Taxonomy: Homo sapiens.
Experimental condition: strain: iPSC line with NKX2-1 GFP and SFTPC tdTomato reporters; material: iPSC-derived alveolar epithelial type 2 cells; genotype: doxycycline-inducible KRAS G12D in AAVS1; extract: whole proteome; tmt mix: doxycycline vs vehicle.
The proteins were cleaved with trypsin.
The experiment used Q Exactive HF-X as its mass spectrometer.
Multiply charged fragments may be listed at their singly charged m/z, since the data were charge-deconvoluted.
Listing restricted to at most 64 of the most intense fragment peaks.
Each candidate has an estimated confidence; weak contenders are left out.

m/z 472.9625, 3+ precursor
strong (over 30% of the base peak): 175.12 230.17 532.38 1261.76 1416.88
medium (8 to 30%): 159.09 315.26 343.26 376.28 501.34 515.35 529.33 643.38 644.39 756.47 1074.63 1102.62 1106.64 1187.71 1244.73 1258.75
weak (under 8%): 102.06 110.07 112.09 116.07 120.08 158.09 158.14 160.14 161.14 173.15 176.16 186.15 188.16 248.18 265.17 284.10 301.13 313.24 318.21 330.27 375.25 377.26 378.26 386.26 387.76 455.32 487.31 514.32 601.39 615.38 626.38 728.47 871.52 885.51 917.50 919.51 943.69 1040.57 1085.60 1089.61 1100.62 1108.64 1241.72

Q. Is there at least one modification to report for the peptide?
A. Yes. Modification list: a TMT 6/10/11-plex tag on the N-terminus and a TMT 6/10/11-plex tag on K6.

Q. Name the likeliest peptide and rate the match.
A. [TMT6plex]-IWNLEK[TMT6plex]R (confidence 99%)

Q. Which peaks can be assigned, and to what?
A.
175.12 y1
532.38 y2
387.76 y4^2+
1074.63 y6
343.26 b1
529.33 b2
643.38 b3
756.47 b4
885.51 b5
158.09 y1-NH3
515.35 y2-NH3
644.39 y3-NH3
871.52 y5-NH3
315.26 a1
501.34 a2
615.38 a3
728.47 a4
1416.88 parent
102.06 imm E
112.09 imm R-NH3
159.09 imm W
230.17 tag ion